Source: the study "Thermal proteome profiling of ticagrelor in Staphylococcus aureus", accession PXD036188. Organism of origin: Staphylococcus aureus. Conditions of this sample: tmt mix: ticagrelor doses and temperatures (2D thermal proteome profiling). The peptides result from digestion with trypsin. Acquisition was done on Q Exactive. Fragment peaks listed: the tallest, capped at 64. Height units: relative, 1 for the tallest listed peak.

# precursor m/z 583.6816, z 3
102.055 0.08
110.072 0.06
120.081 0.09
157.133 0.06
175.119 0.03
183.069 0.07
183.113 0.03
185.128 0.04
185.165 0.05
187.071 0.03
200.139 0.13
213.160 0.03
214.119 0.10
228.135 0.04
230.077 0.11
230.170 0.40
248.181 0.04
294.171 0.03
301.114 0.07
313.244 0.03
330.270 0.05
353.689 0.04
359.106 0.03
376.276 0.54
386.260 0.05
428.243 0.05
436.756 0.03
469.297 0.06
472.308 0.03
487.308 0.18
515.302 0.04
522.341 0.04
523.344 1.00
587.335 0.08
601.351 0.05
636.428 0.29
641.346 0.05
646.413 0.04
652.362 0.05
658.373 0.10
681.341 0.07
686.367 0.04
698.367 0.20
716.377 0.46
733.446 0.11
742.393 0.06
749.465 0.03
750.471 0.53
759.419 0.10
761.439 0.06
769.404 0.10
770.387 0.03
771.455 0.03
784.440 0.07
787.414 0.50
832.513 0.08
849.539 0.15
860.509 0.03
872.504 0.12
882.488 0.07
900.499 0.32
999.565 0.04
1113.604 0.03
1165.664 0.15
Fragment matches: 376.276 y1 | 523.344 y2 | 636.428 y3 | 750.471 y4 | 849.539 y5 | 487.308 b2 | 601.351 b3 | 716.377 b4 | 787.414 b5 | 900.499 b6 | 999.565 b7 | 1113.604 b8 | 733.446 y4-17 | 832.513 y5-17 | 469.297 b2-18 | 698.367 b4-18 | 769.404 b5-18 | 770.387 b5-17 | 882.488 b6-18 | 102.055 a1 | 759.419 a5 | 872.504 a6 | 157.133 internal AL-28 | 185.128 internal AL | 185.165 internal LV-28 | 187.071 internal DA | 200.139 internal NL-28 | 213.160 internal LV | 214.119 internal VN | 228.135 internal NL | 230.077 internal ND | 301.114 internal NDA | 472.308 internal K[TMT6plex]N | 587.335 internal K[TMT6plex]ND | 658.373 internal K[TMT6plex]NDA | 120.081 imm(F) | 230.170 whole tag
Hits:
* EK[TMT6plex]NDALVNLFK[TMT6plex]: 99%
PTMs: a TMT 6/10/11-plex tag on K2 and a TMT 6/10/11-plex tag on K11 | Chemical formula: C74[13C]8H135N17[15N]2O22 | Monoisotopic mass: 1748.0238 Da | Precursor mass error: -0.5 ppm | Intensity explained: 83% | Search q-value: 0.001 | Observed mass: 1748.023 Da | Residues whose order the peaks leave open: E1-K2